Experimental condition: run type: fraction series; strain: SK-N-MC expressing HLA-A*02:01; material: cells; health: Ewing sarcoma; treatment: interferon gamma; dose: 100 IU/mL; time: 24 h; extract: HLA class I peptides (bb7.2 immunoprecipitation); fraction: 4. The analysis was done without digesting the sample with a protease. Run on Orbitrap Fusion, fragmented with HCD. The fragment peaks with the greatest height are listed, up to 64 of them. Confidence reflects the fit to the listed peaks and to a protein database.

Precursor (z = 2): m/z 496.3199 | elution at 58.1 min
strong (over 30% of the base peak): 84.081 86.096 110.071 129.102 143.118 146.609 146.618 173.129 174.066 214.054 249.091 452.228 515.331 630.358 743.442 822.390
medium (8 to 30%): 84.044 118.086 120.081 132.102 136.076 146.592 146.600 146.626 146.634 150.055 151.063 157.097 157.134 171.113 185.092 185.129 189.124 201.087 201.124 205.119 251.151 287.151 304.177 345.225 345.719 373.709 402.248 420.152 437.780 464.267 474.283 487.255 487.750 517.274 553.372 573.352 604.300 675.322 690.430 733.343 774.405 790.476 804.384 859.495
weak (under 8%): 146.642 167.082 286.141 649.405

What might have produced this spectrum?
KLTPLHLAV
P(correct): 0.99

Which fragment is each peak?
[(86.096, "immonium L/I"), (84.081, "immonium K-NH3"), (110.071, "immonium H"), (171.113, "y(2)-H2O"), (118.086, "y(1)"), (345.719, "b(6) 2+"), (437.780, "b(8) 2+"), (690.430, "b(6)"), (189.124, "y(2)"), (553.372, "b(5)"), (649.405, "y(6)")]
Looks chimeric with: TM[Oxidation]LDGLGRI, 2+, precursor 496.27. Ions: y(1) 132.102, b(2) 249.091, y(3) 345.225, y(5) 515.331, y(6) 630.358, y(7) 743.442